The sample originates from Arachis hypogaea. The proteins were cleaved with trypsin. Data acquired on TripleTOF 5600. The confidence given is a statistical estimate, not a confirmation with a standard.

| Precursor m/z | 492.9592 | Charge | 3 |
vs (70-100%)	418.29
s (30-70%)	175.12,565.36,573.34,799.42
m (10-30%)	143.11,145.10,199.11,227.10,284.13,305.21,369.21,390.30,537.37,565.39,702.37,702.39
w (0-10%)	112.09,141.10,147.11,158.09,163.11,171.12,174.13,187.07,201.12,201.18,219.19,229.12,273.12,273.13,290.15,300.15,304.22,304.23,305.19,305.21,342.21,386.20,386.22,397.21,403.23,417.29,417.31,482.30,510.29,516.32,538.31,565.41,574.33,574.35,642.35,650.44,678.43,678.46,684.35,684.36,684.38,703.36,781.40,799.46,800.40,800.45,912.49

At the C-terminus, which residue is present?
The residue is arginine (R).

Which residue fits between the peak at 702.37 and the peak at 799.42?
The gap comes to 97.05. The residue that fits is proline (P), residue mass 97.05.

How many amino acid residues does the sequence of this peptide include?
A total of 10 residues.

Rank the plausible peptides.
[+304.2054]-IFLPEGLLDR
Probability: 99%
Alternative assignments: none

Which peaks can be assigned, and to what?
418.29 b1; 799.42 y7; 565.36 b2; 573.34 y5; 175.12 y1; 284.13 internal PEG; 702.37 y6; 199.11 internal PE-CO; 227.10 internal PE; 305.21 tag ion; 390.30 a1; 537.37 a2; 273.12 y2-NH3; 403.23 y3; 158.09 y1-NH3; 678.46 b3; 397.21 internal LPEG; 290.15 y2; 386.20 y3-NH3; 300.15 internal EGL; 781.40 y7-H2O; 516.32 y4; 187.07 internal EG; 574.35 y5 isotope; 229.12 internal LD; 650.44 a3; 201.12 internal LD-CO; 171.12 internal GL; 112.09 Imm-R-NH3; 912.49 y8; 510.29 internal PEGLL; 684.36 y6-H2O

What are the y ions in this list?
y1, y2, y3, y4, y5, y6, y7 and y8.

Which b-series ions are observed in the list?
b1, b2 and b3.

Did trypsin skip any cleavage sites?
No.